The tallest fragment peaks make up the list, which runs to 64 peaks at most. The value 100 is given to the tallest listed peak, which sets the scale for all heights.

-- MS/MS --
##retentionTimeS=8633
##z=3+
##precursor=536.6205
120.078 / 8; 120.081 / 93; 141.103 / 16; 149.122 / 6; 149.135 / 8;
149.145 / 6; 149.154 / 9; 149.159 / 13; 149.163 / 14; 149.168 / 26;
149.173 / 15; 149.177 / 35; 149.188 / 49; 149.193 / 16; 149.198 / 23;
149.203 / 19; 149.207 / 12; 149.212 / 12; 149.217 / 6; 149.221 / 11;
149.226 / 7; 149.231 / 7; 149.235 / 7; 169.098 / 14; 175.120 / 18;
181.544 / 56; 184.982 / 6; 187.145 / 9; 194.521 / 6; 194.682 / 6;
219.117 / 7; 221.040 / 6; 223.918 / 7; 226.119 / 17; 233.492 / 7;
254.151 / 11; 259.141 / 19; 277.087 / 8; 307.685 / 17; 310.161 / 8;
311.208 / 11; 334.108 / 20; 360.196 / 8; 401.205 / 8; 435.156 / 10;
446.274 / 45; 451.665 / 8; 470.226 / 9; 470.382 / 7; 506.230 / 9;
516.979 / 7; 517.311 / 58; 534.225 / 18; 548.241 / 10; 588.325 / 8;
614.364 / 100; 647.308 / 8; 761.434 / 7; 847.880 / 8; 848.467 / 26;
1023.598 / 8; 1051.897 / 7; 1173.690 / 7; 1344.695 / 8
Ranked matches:
  ITGEM(ox)VLSFPAGITR (0.99)
Modified residues: oxidation on M5; Molecular formula: C71H118N18O22S; Mass error: +0.5 ppm; Intensity explained: 50%; Source protein: SH3-containing GRB2-like protein 3-interacting protein 1 (Sgip1, Q8VD37); Protein positions: 564-578; Species: Mus musculus; Observed mass: 1606.840 Da; Order not shown by the fragments: I1-E4, G12-T14
What each peak is:
175.120	y1
446.274	y4
517.311	y5
614.364	y6
307.685	y6^2
761.434	y7
848.467	y8
401.205	b4
548.241	b5
647.308	b6
259.141	y2-17
254.151	b3-18
187.145	a2
141.103	internal PA-28
169.098	internal PA
226.119	internal PAG
277.087	internal EM(ox)
334.108	internal GEM(ox)
360.196	internal M(ox)VL
435.156	internal TGEM(ox)
120.081	Imm-F

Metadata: Sample: Mus musculus. Experimental condition: strain: Ts65Dn x B6C3F1 offspring; material: cerebral cortex synaptic fraction; extract: Triton-insoluble synaptic fraction. Digestion enzyme: trypsin. Mass spectrometer used: Orbitrap Fusion.